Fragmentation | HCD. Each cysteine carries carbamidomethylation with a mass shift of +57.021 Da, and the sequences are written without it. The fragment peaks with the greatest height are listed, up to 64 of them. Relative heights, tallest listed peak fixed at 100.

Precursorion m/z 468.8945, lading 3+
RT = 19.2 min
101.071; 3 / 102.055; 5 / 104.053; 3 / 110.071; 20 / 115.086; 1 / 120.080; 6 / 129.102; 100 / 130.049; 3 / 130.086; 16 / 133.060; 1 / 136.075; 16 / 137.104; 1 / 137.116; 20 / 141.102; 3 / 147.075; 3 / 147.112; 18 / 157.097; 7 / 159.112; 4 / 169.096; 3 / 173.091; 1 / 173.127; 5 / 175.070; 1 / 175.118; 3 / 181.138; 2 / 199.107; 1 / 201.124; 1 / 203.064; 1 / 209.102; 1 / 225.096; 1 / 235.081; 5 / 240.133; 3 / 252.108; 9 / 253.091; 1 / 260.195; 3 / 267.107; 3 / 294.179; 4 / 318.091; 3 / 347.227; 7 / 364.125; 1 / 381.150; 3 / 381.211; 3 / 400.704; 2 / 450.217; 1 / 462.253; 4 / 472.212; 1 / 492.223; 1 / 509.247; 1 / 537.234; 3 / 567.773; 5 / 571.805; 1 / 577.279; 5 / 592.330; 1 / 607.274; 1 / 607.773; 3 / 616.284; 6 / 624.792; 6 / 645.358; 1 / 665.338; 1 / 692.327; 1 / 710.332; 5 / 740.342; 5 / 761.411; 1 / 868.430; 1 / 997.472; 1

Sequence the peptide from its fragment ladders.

Precursor at m/z 468.8945 and 3+, hence neutral mass 1403.662 Da.

Series: y; read from: C-terminus; start: water plus a proton (19.018):
y1 147.112: +128.094 = K
y2 260.195: +113.083 = L/I
y3 347.227: +87.032 = S
y4 462.253: +115.026 = tentatively D
y5 577.279: +115.026 = D
y6 740.342: +163.063 = Y
y7 868.430: +128.088 = K
y8 997.472: +129.042 = E
Interval from the last y ion to the full peptide (MH+): 407.20 = a gap that this step does not resolve

From a start of one proton (1.007), the b ions read from the N-terminal end:
b? 157.097: +156.090 = maybe R, or G + V; order not shown
b? 537.234: +380.137 = a gap that this step does not resolve
b? 665.338: +128.104 = K

From b 157.097, y 997.472 and the neutral mass: 251.11 = maybe H + N; order not shown

Sequence with mass gaps: <156.090><251.11>EKYD<115.026>SLK. I and L are not distinguished.

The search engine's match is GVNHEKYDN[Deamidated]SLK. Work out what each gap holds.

156.090 = GV (calculated 156.090)
251.11 = NH (calculated 251.102)
115.026 = N[Deamidated] (calculated 115.027)
Calculated mass 1403.668 Da; observed 1403.662 Da.

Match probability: 99%
Marked peaks: immonium E = 102.055; immonium H = 110.071; a2 = 129.102; y1-17 = 130.086; immonium Y = 136.075; y1 = 147.112; b2 = 157.097; int SL-28 = 173.127; int N[Deamidated]S-28 = 175.070; int SL = 201.124; int N[Deamidated]S = 203.064; int NH = 252.108; y2 = 260.195; int HE = 267.107; int DN[Deamidated]S = 318.091; y3 = 347.227; int NHE = 381.150; y4 = 462.253; b8^2 = 472.212; a5 = 509.247; b5 = 537.234; y9^2 = 567.773; y5 = 577.279; y10-17^2 = 616.284; y10^2 = 624.792; b6 = 665.338; y6 = 740.342; y7 = 868.430; y8 = 997.472